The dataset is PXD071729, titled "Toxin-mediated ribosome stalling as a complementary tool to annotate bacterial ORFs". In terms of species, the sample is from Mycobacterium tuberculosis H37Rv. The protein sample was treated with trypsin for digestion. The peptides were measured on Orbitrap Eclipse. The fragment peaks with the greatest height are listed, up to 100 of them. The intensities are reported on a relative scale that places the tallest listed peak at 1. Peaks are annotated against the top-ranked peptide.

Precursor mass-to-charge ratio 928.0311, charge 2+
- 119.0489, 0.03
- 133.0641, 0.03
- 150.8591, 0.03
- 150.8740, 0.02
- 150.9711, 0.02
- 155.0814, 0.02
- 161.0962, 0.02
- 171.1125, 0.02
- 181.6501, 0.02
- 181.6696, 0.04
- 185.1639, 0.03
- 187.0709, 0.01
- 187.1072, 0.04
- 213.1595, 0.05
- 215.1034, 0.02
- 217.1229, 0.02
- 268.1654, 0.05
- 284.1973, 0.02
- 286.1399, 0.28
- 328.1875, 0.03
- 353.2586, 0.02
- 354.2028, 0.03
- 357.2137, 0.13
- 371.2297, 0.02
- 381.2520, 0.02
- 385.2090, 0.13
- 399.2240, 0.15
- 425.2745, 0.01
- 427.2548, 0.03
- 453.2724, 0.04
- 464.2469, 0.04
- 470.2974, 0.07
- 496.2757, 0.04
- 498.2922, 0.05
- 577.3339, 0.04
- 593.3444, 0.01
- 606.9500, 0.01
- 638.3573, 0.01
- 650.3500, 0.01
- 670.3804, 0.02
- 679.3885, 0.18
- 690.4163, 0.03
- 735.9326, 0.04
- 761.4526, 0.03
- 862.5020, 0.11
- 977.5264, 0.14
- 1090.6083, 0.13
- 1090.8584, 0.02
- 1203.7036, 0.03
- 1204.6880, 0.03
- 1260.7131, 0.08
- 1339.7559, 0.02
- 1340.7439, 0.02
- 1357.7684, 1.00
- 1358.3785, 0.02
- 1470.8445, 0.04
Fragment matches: 464.2469 -> y4+, 577.3339 -> y5+ +L, 690.4163 -> y6+ +I, 761.4526 -> y7+ +A, 862.5020 -> y8+ +T, 977.5264 -> y9+ +D, 1090.6083 -> y10+ +I, 1203.7036 -> y11+ +L, 1260.7131 -> y12+ +G, 1357.7684 -> y13+ +P, 679.3885 -> y13++, 1470.8445 -> y14+ +L, 735.9326 -> y14++, 171.1125 -> b2+ +VA, 286.1399 -> b3+ +D, 385.2090 -> b4+ +V, 498.2922 -> b5+ +L, 593.3444 -> y11-H2O++, 1339.7559 -> y13-H2O+, 1340.7439 -> y13-NH3+, 670.3804 -> y13-H2O++, 357.2137 -> a4+, 470.2974 -> a5+, 155.0814 -> internal PG, 185.1639 -> internal VL-CO, 187.0709 -> internal AD, 187.1072 -> internal DV-CO, 213.1595 -> internal VL, 215.1034 -> internal DV, 268.1654 -> internal LPG, 284.1973 -> internal GLI, 328.1875 -> internal DVL, 381.2520 -> internal LPGL, 399.2240 -> internal ADVL, 496.2757 -> internal PGLID
Putative peptide: VADVLPGLIDTAILTSTR, secure
Intensity explained: 87%
Bonds covered: 13 of 17
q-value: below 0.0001
Organism: Mycobacterium tuberculosis
Neutral mass: 1854.048 Da